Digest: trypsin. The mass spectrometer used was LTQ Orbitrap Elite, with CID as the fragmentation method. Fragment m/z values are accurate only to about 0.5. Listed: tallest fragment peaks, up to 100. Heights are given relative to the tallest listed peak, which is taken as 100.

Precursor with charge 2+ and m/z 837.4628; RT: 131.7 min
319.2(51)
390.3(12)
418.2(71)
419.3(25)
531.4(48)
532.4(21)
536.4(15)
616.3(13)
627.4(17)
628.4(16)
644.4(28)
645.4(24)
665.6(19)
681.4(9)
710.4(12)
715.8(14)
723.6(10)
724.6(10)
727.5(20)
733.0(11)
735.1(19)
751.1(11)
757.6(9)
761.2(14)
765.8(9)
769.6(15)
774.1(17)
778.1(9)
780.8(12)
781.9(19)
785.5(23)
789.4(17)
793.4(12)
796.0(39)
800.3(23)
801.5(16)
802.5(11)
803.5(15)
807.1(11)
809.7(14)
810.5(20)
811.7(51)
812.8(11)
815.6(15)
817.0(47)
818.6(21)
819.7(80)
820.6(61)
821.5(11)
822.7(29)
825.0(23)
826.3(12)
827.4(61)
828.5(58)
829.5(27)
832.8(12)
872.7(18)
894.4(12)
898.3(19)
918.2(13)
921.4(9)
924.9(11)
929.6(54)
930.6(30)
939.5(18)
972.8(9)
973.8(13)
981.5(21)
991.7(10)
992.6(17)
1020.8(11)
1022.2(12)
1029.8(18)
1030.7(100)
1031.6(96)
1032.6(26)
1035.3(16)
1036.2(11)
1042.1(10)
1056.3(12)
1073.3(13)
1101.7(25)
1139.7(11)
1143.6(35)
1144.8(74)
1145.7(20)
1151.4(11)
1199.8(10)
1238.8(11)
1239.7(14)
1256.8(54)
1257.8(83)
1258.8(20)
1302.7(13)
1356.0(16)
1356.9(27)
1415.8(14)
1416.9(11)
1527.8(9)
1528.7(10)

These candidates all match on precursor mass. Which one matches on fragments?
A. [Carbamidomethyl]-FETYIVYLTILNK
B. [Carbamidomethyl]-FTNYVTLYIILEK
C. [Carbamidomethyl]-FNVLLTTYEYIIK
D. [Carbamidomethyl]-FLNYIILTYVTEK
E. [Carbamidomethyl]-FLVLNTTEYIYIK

Option C.

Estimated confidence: 0.85
Ion assignments: y4 = 536.4, y7 = 929.6, y8 = 1030.7, y9 = 1143.6, y10 = 1256.8, b2 = 319.2, b3 = 418.2, b4 = 531.4, b5 = 644.4, b12 = 1527.8, y6-H2O = 810.5, y10-NH3 = 1239.7, b5-NH3 = 627.4, b6-H2O = 727.5, b8-NH3 = 992.6, a3 = 390.3, b3 13C = 419.3, b4 13C = 532.4, y7 13C = 930.6, b12 13C = 1528.7